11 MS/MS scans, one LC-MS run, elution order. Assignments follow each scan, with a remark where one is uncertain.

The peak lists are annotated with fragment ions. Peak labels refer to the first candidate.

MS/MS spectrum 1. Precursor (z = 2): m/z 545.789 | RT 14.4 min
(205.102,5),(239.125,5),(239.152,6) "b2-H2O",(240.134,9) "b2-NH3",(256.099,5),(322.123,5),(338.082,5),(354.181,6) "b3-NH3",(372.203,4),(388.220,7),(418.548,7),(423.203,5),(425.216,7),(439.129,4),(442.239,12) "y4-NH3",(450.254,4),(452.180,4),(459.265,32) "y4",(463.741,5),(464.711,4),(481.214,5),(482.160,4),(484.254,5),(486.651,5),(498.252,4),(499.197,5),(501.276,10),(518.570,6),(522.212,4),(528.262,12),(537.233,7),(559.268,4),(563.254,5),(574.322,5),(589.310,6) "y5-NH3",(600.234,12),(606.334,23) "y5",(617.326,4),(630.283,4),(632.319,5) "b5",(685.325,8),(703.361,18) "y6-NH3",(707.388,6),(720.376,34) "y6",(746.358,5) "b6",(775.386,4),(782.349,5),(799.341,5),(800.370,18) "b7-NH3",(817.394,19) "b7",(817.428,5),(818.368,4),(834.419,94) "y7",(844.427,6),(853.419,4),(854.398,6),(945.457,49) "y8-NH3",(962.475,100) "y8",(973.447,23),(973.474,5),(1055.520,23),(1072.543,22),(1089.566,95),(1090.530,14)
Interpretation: KQNNFNAVR, 0.99
Formula: C46H75N17O14
Cleavages seen: 7 of 8
Observed mass: 1089.563 Da

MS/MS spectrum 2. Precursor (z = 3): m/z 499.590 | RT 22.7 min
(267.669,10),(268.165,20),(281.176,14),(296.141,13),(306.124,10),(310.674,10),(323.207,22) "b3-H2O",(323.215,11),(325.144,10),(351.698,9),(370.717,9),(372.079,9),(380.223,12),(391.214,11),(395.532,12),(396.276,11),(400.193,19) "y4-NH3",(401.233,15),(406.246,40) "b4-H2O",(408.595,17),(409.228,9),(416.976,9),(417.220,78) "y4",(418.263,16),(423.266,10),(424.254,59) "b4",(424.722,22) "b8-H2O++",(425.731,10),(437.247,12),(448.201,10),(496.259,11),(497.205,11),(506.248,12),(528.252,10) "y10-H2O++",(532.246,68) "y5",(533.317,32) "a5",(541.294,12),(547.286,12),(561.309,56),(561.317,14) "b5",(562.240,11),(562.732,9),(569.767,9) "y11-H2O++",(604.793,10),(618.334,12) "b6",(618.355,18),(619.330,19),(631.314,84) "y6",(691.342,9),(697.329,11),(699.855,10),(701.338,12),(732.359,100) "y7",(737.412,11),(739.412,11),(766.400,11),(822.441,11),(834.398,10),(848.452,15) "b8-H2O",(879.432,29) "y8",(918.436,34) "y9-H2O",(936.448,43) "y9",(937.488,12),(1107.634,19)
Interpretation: QVLT[-18.0106]HGFTVDGQGR, 0.55
Observed mass: 1495.748 Da

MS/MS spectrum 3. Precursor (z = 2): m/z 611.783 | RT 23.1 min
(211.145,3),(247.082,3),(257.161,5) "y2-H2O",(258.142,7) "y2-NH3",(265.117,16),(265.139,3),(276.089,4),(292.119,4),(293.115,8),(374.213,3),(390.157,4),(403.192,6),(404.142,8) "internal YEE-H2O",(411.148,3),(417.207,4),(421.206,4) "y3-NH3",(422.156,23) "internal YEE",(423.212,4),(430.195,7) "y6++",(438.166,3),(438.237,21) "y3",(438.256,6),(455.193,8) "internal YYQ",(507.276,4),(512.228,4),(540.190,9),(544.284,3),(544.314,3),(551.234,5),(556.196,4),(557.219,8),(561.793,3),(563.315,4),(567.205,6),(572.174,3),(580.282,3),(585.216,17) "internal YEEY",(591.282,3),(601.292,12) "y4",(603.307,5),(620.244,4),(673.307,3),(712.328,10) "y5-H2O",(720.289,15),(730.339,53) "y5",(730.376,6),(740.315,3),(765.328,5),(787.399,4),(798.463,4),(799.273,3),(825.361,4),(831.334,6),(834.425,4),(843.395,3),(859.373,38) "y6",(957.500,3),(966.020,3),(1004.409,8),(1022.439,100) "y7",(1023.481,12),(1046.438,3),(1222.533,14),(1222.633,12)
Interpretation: SIYEEYYQK, 0.99
Formula: C57H79N11O19
Cleavages seen: 5 of 8
Observed mass: 1221.551 Da

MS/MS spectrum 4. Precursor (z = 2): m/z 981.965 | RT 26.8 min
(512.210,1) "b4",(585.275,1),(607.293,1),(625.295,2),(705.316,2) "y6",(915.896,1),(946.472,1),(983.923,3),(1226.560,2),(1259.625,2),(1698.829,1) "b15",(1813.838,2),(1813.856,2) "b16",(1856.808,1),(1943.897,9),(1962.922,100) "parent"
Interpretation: YYQGTPSPVKHPELTDM, 0.80
Observed mass: 1961.915 Da

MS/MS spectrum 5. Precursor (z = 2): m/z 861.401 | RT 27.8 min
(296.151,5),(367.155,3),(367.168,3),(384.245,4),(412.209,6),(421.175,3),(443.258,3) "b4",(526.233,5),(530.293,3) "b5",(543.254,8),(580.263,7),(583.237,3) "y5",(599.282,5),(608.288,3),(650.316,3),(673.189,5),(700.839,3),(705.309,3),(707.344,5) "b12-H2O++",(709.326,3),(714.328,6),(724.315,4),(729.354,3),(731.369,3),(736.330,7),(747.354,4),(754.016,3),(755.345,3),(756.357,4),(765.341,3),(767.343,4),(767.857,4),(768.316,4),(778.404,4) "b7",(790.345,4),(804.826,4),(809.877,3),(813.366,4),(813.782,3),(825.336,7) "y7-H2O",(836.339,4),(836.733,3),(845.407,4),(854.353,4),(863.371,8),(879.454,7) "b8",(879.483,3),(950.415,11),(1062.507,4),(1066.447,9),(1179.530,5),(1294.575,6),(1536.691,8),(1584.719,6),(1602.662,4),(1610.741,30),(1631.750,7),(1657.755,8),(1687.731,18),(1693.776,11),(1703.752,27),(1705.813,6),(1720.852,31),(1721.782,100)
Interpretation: SKQVSFTTPYYENSA, 0.85
Formula: C77H112N18O27
Cleavages seen: 5 of 14
Observed mass: 1720.787 Da

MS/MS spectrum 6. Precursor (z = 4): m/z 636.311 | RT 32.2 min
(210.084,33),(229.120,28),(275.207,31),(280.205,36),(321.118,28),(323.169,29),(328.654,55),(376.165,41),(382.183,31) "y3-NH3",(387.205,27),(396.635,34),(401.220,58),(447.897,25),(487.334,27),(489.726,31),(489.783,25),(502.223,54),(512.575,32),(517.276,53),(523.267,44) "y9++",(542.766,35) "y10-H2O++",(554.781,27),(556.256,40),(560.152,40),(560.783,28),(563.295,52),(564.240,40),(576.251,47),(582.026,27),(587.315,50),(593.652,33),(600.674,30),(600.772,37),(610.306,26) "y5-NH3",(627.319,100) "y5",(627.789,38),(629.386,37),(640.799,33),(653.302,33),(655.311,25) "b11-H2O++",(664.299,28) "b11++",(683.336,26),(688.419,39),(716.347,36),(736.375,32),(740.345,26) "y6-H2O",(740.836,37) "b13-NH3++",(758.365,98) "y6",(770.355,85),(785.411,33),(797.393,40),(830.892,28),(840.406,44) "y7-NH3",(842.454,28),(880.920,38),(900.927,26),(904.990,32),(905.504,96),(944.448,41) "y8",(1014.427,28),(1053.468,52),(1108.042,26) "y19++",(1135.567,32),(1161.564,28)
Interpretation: QAQQELRDWN[+0.9840]GLGTSVMEVSHR, 0.20 / QAQQELRDWNGLGTSVMEVSHR selected as M+1, 0.20
Observed mass: 2541.215 Da

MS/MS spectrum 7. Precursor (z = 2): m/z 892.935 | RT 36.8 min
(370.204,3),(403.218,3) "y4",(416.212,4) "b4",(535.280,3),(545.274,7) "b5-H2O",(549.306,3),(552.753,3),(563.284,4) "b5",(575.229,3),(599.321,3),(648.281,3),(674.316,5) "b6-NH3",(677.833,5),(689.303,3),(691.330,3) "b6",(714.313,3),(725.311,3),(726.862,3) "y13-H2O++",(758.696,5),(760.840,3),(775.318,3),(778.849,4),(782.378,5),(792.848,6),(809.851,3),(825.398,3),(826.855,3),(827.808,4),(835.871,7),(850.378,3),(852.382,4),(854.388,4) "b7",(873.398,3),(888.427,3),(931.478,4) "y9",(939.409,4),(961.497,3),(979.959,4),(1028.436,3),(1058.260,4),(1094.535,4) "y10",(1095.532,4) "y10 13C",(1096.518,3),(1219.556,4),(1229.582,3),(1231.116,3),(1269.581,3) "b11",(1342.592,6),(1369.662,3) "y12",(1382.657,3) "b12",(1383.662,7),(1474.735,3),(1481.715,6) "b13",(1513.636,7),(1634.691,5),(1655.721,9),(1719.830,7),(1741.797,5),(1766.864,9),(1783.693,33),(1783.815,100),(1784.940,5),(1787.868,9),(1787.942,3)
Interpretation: SQVTFQYDDGKIVGID, 0.85
Formula: C79H121N19O28
Cleavages seen: 7 of 15
Observed mass: 1783.855 Da

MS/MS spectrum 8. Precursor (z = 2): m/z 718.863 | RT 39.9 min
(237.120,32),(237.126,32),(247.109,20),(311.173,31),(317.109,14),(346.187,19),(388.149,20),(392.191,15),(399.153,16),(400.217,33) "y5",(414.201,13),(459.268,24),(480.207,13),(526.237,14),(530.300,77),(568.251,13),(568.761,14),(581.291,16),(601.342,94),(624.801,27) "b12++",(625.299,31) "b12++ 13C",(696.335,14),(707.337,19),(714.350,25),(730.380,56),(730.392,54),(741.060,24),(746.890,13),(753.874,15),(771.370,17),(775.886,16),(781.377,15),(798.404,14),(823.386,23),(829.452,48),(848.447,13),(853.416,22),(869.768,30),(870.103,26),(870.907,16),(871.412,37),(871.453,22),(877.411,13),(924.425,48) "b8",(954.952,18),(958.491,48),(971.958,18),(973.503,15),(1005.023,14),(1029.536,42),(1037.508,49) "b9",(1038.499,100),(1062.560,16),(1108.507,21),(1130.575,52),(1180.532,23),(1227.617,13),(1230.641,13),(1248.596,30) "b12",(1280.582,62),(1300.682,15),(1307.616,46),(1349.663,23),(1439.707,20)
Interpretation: VGDSIHWELPGGVA, 0.45
Observed mass: 1435.711 Da

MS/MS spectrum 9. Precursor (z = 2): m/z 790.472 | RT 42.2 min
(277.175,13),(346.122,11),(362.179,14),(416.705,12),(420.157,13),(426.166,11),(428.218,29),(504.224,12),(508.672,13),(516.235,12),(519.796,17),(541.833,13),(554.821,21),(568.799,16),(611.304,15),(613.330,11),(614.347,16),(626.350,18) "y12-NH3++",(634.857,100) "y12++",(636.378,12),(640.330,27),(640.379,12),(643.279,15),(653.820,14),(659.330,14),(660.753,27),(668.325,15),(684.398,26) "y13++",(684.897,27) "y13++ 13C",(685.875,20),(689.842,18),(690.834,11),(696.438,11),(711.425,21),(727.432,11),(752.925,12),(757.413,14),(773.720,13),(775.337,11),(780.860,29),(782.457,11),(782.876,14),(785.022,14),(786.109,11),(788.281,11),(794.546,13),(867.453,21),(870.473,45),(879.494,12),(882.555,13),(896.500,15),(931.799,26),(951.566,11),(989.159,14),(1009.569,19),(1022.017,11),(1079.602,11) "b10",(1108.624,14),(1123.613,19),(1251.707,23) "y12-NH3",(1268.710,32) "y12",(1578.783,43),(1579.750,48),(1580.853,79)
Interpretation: VLVPTQEAIQKLVAA, 0.50
Observed mass: 1578.929 Da

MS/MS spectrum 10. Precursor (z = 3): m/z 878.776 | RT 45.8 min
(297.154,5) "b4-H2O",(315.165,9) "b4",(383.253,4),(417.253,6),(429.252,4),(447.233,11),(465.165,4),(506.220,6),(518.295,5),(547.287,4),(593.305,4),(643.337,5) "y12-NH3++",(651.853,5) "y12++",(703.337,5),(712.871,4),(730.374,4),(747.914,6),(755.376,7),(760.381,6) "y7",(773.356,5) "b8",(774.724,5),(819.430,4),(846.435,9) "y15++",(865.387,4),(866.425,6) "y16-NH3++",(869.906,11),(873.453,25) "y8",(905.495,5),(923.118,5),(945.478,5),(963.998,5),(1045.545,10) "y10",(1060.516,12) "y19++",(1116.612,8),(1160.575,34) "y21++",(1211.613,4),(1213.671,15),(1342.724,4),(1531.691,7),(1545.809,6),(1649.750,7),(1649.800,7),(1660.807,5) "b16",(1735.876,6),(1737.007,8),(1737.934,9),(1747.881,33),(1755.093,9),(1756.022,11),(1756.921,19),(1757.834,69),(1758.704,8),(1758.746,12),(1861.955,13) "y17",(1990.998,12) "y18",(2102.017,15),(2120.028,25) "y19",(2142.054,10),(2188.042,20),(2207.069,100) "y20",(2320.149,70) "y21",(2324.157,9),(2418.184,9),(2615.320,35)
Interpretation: GGTVISEEIGM[+15.9949]ELEKATLEDLGQAK, 0.90
Formula: C111H188N28O43S
Cleavages seen: 11 of 24
Observed mass: 2633.306 Da

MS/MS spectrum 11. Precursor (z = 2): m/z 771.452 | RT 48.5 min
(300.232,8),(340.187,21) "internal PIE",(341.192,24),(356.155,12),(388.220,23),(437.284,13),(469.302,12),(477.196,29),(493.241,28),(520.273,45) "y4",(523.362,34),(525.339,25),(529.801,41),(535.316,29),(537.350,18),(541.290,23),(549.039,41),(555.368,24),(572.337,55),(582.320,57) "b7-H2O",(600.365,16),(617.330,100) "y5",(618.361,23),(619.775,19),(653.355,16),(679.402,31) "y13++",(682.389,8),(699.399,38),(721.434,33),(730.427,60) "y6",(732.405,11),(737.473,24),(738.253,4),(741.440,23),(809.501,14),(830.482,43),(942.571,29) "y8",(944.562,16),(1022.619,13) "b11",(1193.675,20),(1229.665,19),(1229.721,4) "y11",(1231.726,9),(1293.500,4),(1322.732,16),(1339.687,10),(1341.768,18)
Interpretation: ALGASSILVLPIEKM, 0.60
Observed mass: 1540.889 Da

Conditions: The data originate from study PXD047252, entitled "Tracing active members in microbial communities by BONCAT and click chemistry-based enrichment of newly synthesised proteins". The study covers Saccharomyces cerevisiae and Escherichia coli str. K-12 substr. W3110. Ball-mill lysis, acetone or methanol/chloroform protein extraction, click-chemistry biotin tagging, enrichment on amino acid-blocked streptavidin beads with DTT elution, FASP tryptic digestion; nanoLC timsTOF Pro in PASEF mode. Sample conditions: extract: newly synthesised protein eluate (amino acid-blocked streptavidin beads). For digestion, trypsin was used. MS instrument: Bruker Daltonics timsTOF series.